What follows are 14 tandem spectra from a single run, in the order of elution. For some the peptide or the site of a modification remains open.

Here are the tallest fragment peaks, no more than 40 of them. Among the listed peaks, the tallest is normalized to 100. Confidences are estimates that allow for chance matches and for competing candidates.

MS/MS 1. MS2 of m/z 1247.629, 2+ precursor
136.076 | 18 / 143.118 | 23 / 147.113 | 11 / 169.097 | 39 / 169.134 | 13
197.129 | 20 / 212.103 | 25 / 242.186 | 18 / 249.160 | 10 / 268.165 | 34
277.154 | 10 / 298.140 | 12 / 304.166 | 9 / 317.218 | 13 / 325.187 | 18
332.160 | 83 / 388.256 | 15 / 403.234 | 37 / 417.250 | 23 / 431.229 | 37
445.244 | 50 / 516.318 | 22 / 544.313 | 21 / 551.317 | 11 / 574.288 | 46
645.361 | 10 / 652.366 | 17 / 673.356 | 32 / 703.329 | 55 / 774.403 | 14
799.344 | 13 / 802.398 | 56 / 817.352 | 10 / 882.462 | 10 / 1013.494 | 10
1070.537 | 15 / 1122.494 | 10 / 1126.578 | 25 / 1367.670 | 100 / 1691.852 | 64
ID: VPAYLEEPNIPAESTTETYAAVK isolated at M+1
Reliability: confident, 99%
Runners-up: none
Modifications: none; Protein: Glucose-6-phosphate 1-dehydrogenase (zwf, A0A291INH4)
Assignments: 136.08 = imm(Y), 147.11 = y1, 169.10 = int. PA, 169.13 = a2, 197.13 = b2, 212.10 = int. PN, 249.16 = int. YL-CO, 268.17 = b3, 277.15 = int. YL, 298.14 = int. PAE, 317.22 = y3, 325.19 = int. PNI, 332.16 = int. PAY, 388.26 = y4, 403.23 = a4, 431.23 = b4, 445.24 = int. PAYL, 516.32 = a5, 544.31 = b5, 551.32 = y5, 574.29 = int. PAYLE, 645.36 = a6, 652.37 = y6, 673.36 = b6, 703.33 = int. PAYLEE, 774.40 = a7, 802.40 = b7, 882.46 = y8, 1013.49 = b9, 1070.54 = y10, 1126.58 = b10, 1367.67 = y13, 1691.85 = y16

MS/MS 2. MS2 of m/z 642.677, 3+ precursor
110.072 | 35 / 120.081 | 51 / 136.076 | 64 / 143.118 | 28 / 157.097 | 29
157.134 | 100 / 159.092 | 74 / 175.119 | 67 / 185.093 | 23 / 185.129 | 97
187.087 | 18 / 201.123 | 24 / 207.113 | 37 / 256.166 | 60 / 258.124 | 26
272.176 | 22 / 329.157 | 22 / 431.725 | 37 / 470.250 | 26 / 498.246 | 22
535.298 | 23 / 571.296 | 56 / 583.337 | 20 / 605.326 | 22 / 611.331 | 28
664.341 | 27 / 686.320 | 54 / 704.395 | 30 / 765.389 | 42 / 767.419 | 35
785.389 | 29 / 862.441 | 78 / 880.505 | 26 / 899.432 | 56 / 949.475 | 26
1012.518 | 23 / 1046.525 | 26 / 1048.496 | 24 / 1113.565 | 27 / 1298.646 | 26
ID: ALAAWLGQTLNVDTSHAR isolated at M+2
Reliability: confident, 99%
Runners-up: none
Modifications: none
Assignments: 110.07 = imm(H), 157.13 = a2, 159.09 = imm(W), 175.12 = y1, 185.13 = b2, 256.17 = b3, 258.12 = int. AW, 470.25 = y4, 498.25 = y9-NH3 2+, 571.30 = y5, 686.32 = y6, 785.39 = y7, 899.43 = y8, 1012.52 = y9, 1113.57 = y10, 1298.65 = y12

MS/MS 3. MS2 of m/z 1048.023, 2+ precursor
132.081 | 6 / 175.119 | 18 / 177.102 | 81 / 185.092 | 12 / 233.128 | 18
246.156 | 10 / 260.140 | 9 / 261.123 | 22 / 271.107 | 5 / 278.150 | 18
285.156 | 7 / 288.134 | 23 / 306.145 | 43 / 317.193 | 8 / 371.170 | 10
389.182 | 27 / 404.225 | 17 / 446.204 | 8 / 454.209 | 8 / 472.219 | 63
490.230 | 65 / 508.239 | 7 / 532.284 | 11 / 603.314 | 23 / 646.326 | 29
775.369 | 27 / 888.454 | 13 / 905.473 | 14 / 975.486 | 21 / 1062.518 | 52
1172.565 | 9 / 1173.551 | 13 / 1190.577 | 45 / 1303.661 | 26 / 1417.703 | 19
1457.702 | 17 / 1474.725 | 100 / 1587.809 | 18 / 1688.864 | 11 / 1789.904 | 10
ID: [Carbamidomethyl]-FTTTIGNLQSSIENQSAAR
Reliability: leaning, 70%
Runners-up: none
Assignments: 175.12 = y1, 177.10 = a1, 246.16 = y2, 278.15 = a2, 285.16 = int. IGN, 288.13 = b2-H2O, 306.15 = b2, 317.19 = y3, 389.18 = b3-H2O, 404.23 = y4, 490.23 = b4-H2O, 508.24 = b4, 532.28 = y5, 603.31 = b5-H2O, 646.33 = y6, 775.37 = y7, 888.45 = y8, 905.47 = b8, 975.49 = y9, 1062.52 = y10, 1172.57 = y11-H2O, 1173.55 = y11-NH3, 1190.58 = y11, 1303.66 = y12, 1417.70 = y13, 1457.70 = y14-NH3, 1474.73 = y14, 1587.81 = y15, 1688.86 = y16, 1789.90 = y17

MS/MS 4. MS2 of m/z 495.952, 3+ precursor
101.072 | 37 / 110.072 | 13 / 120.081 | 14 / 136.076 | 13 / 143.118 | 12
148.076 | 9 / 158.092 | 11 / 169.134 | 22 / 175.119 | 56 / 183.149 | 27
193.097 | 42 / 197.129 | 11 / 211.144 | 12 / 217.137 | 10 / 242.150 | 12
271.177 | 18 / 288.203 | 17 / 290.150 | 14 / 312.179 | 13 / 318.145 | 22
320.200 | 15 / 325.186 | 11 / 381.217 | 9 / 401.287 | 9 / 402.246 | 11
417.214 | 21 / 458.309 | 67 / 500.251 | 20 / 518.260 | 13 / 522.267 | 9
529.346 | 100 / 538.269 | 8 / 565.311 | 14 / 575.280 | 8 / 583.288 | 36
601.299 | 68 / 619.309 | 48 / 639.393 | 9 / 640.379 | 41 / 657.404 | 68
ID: [Carbamidomethyl]-YPVTTPLQAGLLR
Reliability: leaning, 75%
Runners-up: none
Assignments: 101.07 = imm(Q), 136.08 = imm(Y), 158.09 = y1-NH3, 169.13 = int. PV-CO, 175.12 = y1, 183.15 = int. PL-CO, 193.10 = a1, 197.13 = int. PV, 211.14 = int. PL, 242.15 = int. LQ, 271.18 = y2-NH3, 288.20 = y2, 290.15 = a2, 318.15 = b2, 401.29 = y3, 417.21 = b3, 458.31 = y4, 500.25 = b4-H2O, 518.26 = b4, 529.35 = y5, 601.30 = b5-H2O, 619.31 = b5, 640.38 = y6-NH3, 657.40 = y6

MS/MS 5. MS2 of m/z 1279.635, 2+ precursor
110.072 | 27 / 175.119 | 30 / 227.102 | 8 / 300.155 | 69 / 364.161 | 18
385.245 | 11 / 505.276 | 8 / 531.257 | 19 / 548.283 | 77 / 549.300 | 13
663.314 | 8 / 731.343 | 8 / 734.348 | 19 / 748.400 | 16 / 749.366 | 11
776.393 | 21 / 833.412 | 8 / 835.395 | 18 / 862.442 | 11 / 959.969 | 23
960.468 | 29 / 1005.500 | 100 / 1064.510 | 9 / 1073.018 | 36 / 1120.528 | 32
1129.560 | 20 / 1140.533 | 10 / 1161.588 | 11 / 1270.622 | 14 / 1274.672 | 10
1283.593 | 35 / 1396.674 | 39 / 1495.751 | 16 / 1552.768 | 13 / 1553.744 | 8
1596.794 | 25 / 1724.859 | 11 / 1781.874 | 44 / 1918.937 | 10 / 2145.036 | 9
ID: LADLPEHGQTVLYDGLTGEPFER isolated at M+1
Reliability: confident, 99%
Runners-up: none
Modifications: none
Assignments: 110.07 = imm(H), 175.12 = y1, 227.10 = int. PE, 300.16 = b3, 364.16 = int. PEH, 531.26 = y4-NH3, 548.28 = y4, 734.35 = y6, 748.40 = a7, 776.39 = b7, 833.41 = b8, 835.40 = y7, 959.97 = y17 2+, 960.47 = y17 2+ 13C, 1005.50 = y9, 1064.51 = y19-NH3 2+, 1073.02 = y19 2+, 1120.53 = y10, 1129.56 = y20 2+, 1161.59 = b11, 1270.62 = p-NH3 2+, 1274.67 = b12, 1283.59 = y11, 1396.67 = y12, 1495.75 = y13, 1552.77 = b14, 1596.79 = y14, 1724.86 = y15, 1781.87 = y16, 1918.94 = y17, 2145.04 = y19

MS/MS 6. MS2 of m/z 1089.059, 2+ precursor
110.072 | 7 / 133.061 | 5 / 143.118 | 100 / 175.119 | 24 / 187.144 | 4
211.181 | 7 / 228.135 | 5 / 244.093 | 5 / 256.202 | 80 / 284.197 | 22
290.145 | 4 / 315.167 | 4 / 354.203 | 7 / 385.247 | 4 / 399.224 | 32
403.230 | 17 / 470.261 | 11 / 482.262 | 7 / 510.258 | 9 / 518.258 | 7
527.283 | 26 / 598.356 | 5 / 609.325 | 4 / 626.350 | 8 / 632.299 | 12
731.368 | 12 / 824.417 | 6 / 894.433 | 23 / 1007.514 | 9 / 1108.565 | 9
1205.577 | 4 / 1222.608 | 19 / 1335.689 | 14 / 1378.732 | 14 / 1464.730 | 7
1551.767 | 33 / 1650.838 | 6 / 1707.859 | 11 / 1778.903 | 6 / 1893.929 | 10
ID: [Carbamidomethyl]-LIDAGVSEINTLYVNDLDR
Reliability: tentative, 55%
Runners-up: none
Assignments: 143.12 = a1, 175.12 = y1, 228.14 = int. IN, 244.09 = int. DAG, 256.20 = a2, 284.20 = b2, 290.15 = y2, 315.17 = int. AGVS, 399.22 = b3, 403.23 = y3, 470.26 = b4, 518.26 = y4, 527.28 = b5, 598.36 = a6, 626.35 = b6, 632.30 = y5, 731.37 = y6, 824.42 = b8-H2O, 894.43 = y7, 1007.51 = y8, 1108.57 = y9, 1205.58 = y10-NH3, 1222.61 = y10, 1335.69 = y11, 1464.73 = y12, 1551.77 = y13, 1650.84 = y14, 1707.86 = y15, 1778.90 = y16, 1893.93 = y17

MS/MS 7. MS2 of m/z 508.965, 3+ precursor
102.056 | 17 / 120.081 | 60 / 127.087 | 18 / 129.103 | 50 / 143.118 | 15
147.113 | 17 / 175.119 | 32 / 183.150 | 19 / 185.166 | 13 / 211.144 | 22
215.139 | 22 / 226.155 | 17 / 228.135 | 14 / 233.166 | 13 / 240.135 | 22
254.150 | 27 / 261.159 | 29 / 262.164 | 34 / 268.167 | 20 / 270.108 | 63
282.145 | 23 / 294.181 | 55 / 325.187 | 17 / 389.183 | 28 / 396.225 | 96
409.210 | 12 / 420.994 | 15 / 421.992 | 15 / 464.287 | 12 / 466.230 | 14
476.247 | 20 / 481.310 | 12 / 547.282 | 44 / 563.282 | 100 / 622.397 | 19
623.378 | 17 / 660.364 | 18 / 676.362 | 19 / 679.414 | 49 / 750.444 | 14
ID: [Carbamyl]-IPAALIGAVLPGDFK
Reliability: fairly confident, 85%
Runners-up: none
Modifications: carbamylation on the N-terminus; Protein: Phenylalanine--tRNA ligase beta subunit (pheT, A0A177MFH9)
Assignments: 120.08 = imm(F), 129.10 = a1, 147.11 = y1, 183.15 = int. LP-CO, 211.14 = int. LP, 226.16 = a2, 228.14 = int. GAV, 240.14 = int. PAA, 254.15 = b2, 268.17 = int. LPG, 270.11 = int. PGD, 282.15 = y5 2+, 294.18 = y2, 325.19 = b3, 396.23 = b4, 409.21 = y3, 466.23 = y4, 563.28 = y5, 622.40 = b6, 676.36 = y6, 679.41 = b7

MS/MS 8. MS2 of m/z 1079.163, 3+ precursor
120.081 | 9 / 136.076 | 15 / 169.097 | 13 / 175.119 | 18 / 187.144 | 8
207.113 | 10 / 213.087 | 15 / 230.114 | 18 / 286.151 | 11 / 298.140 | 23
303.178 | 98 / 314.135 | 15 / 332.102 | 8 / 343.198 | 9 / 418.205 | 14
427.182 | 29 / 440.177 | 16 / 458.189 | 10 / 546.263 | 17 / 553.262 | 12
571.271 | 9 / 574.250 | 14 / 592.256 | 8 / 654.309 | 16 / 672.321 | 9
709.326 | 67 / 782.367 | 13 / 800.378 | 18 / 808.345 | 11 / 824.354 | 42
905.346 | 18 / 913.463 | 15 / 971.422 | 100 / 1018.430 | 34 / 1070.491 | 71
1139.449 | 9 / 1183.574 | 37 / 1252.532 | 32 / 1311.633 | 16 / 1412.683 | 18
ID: AYPAEEFC[Carbamidomethyl]GNIPDTGSLTQLVFDYQDQR isolated at M+1
Reliability: confident, 99%
Runners-up: none
Modifications: carbamidomethylation on C8
Assignments: 120.08 = imm(F), 136.08 = imm(Y), 169.10 = int. PA, 175.12 = y1, 207.11 = a2, 213.09 = int. PD, 230.11 = int. TQ, 286.15 = y2-NH3, 298.14 = int. PAE, 303.18 = y2, 314.14 = int. PDT, 332.10 = int. C[Carbamidomethyl]GN, 343.20 = int. LTQ, 418.21 = y3, 427.18 = int. PAEE, 458.19 = int. PDTGS, 546.26 = y4, 571.27 = int. PDTGSL, 574.25 = int. PAEEF, 709.33 = y5, 808.35 = b7, 824.35 = y6, 971.42 = y7, 1070.49 = y8, 1139.45 = b10, 1183.57 = y9, 1252.53 = b11, 1311.63 = y10, 1412.68 = y11

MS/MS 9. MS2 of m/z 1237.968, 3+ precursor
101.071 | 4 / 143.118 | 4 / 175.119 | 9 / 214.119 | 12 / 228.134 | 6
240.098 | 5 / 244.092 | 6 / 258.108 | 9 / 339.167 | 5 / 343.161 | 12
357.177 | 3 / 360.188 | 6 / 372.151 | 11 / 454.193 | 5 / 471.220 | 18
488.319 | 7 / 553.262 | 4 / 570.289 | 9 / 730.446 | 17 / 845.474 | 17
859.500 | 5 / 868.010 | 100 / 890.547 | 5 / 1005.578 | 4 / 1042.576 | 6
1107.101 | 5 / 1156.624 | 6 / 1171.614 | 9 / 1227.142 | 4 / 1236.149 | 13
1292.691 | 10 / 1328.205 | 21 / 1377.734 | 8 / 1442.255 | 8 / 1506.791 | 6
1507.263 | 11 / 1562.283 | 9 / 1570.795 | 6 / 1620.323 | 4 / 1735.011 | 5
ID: VNEQVQEEVAIEEESFDPVLLRPVDDLELTVR isolated at M+2
Reliability: confident, 99%
Runners-up: none
Modifications: none; Protein: DNA-directed RNA polymerase subunit alpha (rpoA, A0A177N2Y4)
Assignments: 101.07 = imm(Q), 175.12 = y1, 214.12 = b2, 228.13 = int. QV, 240.10 = int. EQ-H2O, 244.09 = int. NE, 258.11 = int. EQ, 339.17 = int. EQV-H2O, 343.16 = b3, 357.18 = int. EQV, 372.15 = int. NEQ, 454.19 = b4-NH3, 471.22 = b4, 488.32 = y4, 553.26 = b5-NH3, 570.29 = b5, 730.45 = y6, 845.47 = y7, 859.50 = y15-NH3 2+, 868.01 = y15 2+, 1042.58 = y18 2+, 1107.10 = y19 2+, 1156.62 = y10, 1171.61 = y20 2+, 1227.14 = y21-H2O 2+, 1236.15 = y21 2+, 1292.69 = y22 2+, 1328.21 = y23 2+, 1377.73 = y24 2+, 1442.26 = y25 2+, 1562.28 = y27-NH3 2+, 1570.80 = y27 2+, 1735.01 = y15

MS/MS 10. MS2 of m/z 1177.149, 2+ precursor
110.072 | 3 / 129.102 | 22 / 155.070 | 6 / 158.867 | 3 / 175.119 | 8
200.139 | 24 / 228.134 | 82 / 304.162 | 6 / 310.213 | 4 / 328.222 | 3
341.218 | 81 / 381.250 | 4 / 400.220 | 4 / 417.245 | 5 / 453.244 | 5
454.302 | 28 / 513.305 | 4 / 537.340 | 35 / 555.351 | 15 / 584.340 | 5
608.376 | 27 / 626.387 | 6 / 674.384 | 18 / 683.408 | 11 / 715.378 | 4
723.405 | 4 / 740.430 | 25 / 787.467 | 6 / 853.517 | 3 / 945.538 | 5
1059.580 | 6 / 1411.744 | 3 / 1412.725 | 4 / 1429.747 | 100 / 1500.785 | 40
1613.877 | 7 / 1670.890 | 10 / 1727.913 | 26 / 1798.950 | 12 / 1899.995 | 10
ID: [Carbamidomethyl]-VAILTAGGLAPC[Carbamidomethyl]LNSAIGSLIER
Reliability: leaning, 70%
Runners-up: none
Assignments: 129.10 = a1, 175.12 = y1, 200.14 = a2, 228.13 = b2, 304.16 = y2, 310.21 = int. ILT-H2O, 328.22 = int. ILT, 341.22 = b3, 400.22 = y3-NH3, 417.25 = y3, 454.30 = b4, 513.31 = y4-NH3, 537.34 = b5-H2O, 555.35 = b5, 608.38 = b6-H2O, 626.39 = b6, 674.38 = y6, 683.41 = b7, 715.38 = y13 2+, 740.43 = b8, 787.47 = y7, 853.52 = b9, 945.54 = y9, 1059.58 = y10, 1411.74 = y13-H2O, 1412.73 = y13-NH3, 1429.75 = y13, 1500.79 = y14, 1613.88 = y15, 1670.89 = y16, 1727.91 = y17, 1798.95 = y18, 1900.00 = y19

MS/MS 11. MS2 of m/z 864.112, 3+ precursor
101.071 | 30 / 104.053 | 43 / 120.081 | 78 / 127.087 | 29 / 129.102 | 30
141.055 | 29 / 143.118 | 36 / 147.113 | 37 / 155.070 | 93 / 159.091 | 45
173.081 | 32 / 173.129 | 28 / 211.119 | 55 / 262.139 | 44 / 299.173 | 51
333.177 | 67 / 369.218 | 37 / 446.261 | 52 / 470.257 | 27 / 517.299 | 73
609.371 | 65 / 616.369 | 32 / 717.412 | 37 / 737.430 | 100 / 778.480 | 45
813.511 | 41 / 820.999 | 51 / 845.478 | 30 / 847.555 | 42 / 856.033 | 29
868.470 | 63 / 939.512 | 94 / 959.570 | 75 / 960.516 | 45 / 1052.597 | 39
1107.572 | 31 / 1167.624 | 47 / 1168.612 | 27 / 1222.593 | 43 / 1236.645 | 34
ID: no confident match

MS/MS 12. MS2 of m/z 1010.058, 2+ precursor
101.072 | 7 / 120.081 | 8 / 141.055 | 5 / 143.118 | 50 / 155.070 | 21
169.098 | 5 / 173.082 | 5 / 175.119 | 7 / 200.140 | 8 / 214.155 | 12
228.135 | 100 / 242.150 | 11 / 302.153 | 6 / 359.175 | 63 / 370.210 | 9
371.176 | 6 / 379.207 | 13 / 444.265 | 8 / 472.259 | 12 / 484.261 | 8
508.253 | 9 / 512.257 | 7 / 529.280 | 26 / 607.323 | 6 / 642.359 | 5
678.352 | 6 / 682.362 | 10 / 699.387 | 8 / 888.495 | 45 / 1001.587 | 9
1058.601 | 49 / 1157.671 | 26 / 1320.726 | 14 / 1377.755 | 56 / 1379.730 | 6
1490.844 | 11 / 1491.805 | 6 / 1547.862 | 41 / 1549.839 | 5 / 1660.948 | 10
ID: [Carbamidomethyl]-IGMIGLGYVGLPLAVEFGR
Reliability: leaning, 70%
Runners-up: none
Assignments: 120.08 = imm(F), 143.12 = a1, 175.12 = y1, 200.14 = a2, 228.14 = b2, 302.15 = int. GMI, 359.18 = b3, 379.21 = y3, 444.27 = a4, 472.26 = b4, 508.25 = y4, 529.28 = b5, 607.32 = y5, 642.36 = b6, 678.35 = y6, 699.39 = b7, 888.50 = y8, 1001.59 = y9, 1058.60 = y10, 1157.67 = y11, 1320.73 = y12, 1377.76 = y13, 1490.84 = y14, 1547.86 = y15, 1660.95 = y16

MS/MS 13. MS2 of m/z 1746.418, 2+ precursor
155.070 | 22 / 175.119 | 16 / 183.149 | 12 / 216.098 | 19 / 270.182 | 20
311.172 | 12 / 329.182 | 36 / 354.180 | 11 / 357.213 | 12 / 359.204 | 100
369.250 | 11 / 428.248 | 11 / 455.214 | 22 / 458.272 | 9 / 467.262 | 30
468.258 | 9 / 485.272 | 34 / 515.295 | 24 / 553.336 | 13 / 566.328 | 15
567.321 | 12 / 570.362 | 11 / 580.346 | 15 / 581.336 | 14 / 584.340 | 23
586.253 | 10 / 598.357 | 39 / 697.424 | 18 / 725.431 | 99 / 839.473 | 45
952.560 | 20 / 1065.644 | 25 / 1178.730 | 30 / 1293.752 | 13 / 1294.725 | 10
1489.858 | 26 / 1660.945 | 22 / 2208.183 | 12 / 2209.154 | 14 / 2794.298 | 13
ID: GVISQIVPIEDMPYTADGNPVDILLNPLGVPSR isolated at M+2
Reliability: confident, 99%
Runners-up: none
Modifications: none
Assignments: 175.12 = y1, 216.10 = int. SQ, 270.18 = b3, 311.17 = int. NPV, 329.18 = int. ISQ, 357.21 = b4, 359.20 = y3, 428.25 = int. VISQ, 455.21 = int. PIED, 458.27 = y4, 467.26 = b5-H2O, 485.27 = b5, 515.30 = y5, 570.36 = a6, 580.35 = b6-H2O, 581.34 = b6-NH3, 586.25 = int. PIEDM, 598.36 = b6, 697.42 = b7, 725.43 = y7, 839.47 = y8, 952.56 = y9, 1065.64 = y10, 1178.73 = y11, 1293.75 = y12, 1660.95 = y16, 2208.18 = y21

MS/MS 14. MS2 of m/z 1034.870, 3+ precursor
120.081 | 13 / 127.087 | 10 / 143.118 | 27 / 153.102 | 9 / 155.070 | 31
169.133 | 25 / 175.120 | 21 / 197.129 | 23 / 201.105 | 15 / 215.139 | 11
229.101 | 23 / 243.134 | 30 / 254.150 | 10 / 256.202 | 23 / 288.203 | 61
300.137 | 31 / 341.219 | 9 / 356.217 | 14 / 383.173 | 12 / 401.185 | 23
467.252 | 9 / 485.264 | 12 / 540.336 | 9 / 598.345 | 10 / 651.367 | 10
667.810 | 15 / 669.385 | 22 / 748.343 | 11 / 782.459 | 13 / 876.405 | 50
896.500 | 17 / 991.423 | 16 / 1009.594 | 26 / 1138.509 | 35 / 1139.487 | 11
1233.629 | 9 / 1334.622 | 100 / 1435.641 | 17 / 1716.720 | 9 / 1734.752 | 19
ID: EILELALNLVSGVPM[Oxidation]ATPVFDGASEEDIR isolated at M+1
Reliability: fairly confident, 90%
Runners-up: none
Modifications: oxidation on M15; Protein: DNA-directed RNA polymerase subunit beta (rpoB, A0A291INM5)
Assignments: 120.08 = imm(F), 169.13 = int. VP-CO, 175.12 = y1, 197.13 = int. VP, 215.14 = a2, 243.13 = b2, 254.15 = int. GVP, 288.20 = y2, 341.22 = int. LNL, 356.22 = b3, 401.19 = y7-H2O 2+, 467.25 = b4-H2O, 485.26 = b4, 598.35 = b5, 651.37 = b6-H2O, 667.81 = y12 2+, 669.39 = b6, 748.34 = y6, 782.46 = b7, 876.41 = y8, 896.50 = b8, 991.42 = y9, 1009.59 = b9, 1138.51 = y10, 1334.62 = y12, 1435.64 = y13

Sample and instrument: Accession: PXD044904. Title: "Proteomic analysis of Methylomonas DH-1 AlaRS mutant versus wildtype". Organism of origin: Methylomonas sp. The study asks why a single-point mutation (L219M) in alanyl-tRNA synthetase raises lactate tolerance in the methanotroph Methylomonas sp. DH-1. Whole-cell proteomes of strains carrying wild-type AlaRS or AlaRS L219M were compared under normal growth and lactate stress. Cell lysate proteins (100 µg) in TEAB reduced with DTT, alkylated with IAA, trypsin-digested, desalted on Oasis HLB; nanoLC on PepMap C18 50 cm, 130 min gradient; Q Exactive Plus positive mode, data-dependent top 12. The sample: strain: DH-1; material: cells; medium: nitrate mineral salts medium with 20% methane. Enzyme: trypsin. Spectra were acquired by HCD fragmentation; the instrument was Q Exactive Plus.